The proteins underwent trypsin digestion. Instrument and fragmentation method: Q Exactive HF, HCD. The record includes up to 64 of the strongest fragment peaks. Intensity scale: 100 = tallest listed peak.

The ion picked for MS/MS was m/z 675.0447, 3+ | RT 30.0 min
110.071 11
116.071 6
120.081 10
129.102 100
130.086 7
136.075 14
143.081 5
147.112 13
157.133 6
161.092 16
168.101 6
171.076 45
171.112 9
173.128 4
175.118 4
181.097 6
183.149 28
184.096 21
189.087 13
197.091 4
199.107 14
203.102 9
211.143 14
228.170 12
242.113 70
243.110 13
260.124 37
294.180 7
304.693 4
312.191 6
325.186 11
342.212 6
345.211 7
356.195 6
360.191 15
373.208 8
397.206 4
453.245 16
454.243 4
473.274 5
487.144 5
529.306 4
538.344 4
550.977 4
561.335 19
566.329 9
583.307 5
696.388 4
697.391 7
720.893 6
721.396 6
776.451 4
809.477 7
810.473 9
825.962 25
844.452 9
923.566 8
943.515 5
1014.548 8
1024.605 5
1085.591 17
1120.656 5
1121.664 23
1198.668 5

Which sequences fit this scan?
  TSALPINQIAAVSK[Succinyl]RPEK 90%

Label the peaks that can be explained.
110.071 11 ?
116.071 6 ?
120.081 10 ?
129.102 100 y1-H2O
130.086 7 y1-NH3
136.075 14 ?
143.081 5 ?
147.112 13 y1
157.133 6 ?
161.092 16 a2
168.101 6 ?
171.076 45 b2-H2O
171.112 9 ?
173.128 4 ?
175.118 4 ?
181.097 6 ?
183.149 28 ?
184.096 21 ?
189.087 13 b2
197.091 4 ?
199.107 14 ?
203.102 9 ?
211.143 14 ?
228.170 12 ?
242.113 70 b3-H2O
243.110 13 ?
260.124 37 b3
294.180 7 ?
304.693 4 ?
312.191 6 ?
325.186 11 int PIN
342.212 6 ?
345.211 7 a4
356.195 6 int INQ
360.191 15 ?
373.208 8 b4
397.206 4 ?
453.245 16 int PINQ
454.243 4 ?
473.274 5 ?
487.144 5 ?
529.306 4 y4
538.344 4 ?
550.977 4 ?
561.335 19 ?
566.329 9 int PINQI
583.307 5 ?
696.388 4 ?
697.391 7 b7
720.893 6 y12^2
721.396 6 y12^2 iso1
776.451 4 ?
809.477 7 ?
810.473 9 ?
825.962 25 b15^2
844.452 9 y6
923.566 8 ?
943.515 5 y7
1014.548 8 y8
1024.605 5 ?
1085.591 17 y9
1120.656 5 ?
1121.664 23 ?
1198.668 5 y10

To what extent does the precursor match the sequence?
Calc. m/z 675.0443, error +0.7 ppm.

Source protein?
Trifunctional enzyme subunit alpha, mitochondrial (Hadha, Q8BMS1), residues 476 to 493.

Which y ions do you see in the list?
y1, y4, y6, y7, y8, y9, y10 and y12.